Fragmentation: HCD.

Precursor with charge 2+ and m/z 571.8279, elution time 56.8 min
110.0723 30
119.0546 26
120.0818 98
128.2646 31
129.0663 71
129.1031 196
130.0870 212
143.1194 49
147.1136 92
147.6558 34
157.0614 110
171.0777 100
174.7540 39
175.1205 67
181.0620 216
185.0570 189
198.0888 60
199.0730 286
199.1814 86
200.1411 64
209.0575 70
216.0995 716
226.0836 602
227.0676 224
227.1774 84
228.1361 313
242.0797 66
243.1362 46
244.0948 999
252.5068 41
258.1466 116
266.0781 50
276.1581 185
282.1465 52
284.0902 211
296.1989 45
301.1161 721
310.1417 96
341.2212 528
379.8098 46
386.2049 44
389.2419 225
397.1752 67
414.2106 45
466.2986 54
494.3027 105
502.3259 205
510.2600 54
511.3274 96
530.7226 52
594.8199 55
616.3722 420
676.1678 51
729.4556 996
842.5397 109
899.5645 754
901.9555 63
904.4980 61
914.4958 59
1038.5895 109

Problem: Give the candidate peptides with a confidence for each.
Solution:
1. NEGIINLLEK, probability 99%

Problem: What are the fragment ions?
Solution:
m/z 147.1136: y1 +K
m/z 276.1581: y2 +E
m/z 389.2419: y3 +L
m/z 502.3259: y4 +L
m/z 616.3722: y5 +N
m/z 729.4556: y6 +I
m/z 842.5397: y7 +I
m/z 899.5645: y8 +G
m/z 244.0948: b2 +NE
m/z 301.1161: b3 +G
m/z 129.1031: y1-H2O
m/z 130.0870: y1-NH3
m/z 258.1466: y2-H2O
m/z 226.0836: b2-H2O
m/z 227.0676: b2-NH3
m/z 284.0902: b3-NH3
m/z 397.1752: b4-NH3
m/z 510.2600: b5-NH3
m/z 216.0995: a2
m/z 199.1814: int(II-CO)
m/z 200.1411: int(IN-CO)
m/z 227.1774: int(II)
m/z 228.1361: int(IN)
m/z 243.1362: int(LE)
m/z 341.2212: int(IIN)